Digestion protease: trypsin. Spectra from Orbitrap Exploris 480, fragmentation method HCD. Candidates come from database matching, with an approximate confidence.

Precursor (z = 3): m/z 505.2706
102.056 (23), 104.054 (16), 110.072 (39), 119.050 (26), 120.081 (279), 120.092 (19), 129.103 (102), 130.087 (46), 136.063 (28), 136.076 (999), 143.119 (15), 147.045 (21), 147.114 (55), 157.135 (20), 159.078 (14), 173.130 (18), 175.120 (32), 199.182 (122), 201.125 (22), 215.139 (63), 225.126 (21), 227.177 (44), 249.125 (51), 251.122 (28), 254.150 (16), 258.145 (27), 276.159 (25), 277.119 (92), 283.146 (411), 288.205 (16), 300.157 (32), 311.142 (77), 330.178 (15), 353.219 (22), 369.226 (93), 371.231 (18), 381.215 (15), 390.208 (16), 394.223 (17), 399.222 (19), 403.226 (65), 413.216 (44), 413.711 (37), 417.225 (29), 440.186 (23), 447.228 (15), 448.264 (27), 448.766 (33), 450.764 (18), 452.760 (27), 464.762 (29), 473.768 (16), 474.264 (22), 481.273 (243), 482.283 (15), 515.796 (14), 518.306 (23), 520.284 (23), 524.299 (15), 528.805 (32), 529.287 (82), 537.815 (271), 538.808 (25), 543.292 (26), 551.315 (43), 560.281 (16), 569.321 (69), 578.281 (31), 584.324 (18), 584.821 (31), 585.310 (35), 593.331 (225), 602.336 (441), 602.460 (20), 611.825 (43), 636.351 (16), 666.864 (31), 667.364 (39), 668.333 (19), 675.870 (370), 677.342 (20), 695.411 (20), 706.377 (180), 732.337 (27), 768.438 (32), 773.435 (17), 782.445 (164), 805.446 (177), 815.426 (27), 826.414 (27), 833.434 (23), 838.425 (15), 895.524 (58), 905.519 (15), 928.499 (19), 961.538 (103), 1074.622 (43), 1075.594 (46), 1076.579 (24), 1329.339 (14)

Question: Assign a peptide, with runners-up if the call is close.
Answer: YFELGVVHRHEK [almost certain]

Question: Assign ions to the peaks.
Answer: immonium Y = 136.076, y10(2+) = 602.336, a2 = 283.146, y11(2+) = 675.870, immonium F = 120.081, y9(2+) = 537.815, y8(2+) = 481.273, y10-H2O(2+) = 593.331, y5 = 706.377, y6 = 805.446, y8 = 961.538, y1-H2O = 129.103, internal FE = 277.119, b2 = 311.142, y4 = 569.321, y6(2+) = 403.226, y1 = 147.114, internal FE-CO = 249.125, y1-NH3 = 130.087, y3 = 413.216, y9 = 1074.622, y11-NH3(2+) = 667.364, immonium H = 110.072, y9-H2O(2+) = 528.805, internal ELG = 300.157, y11-H2O(2+) = 666.864, y2-H2O = 258.145, y7(2+) = 452.760, y2 = 276.159, b3 = 440.186, immonium E = 102.056, y6-H2O(2+) = 394.223, internal FELG = 447.228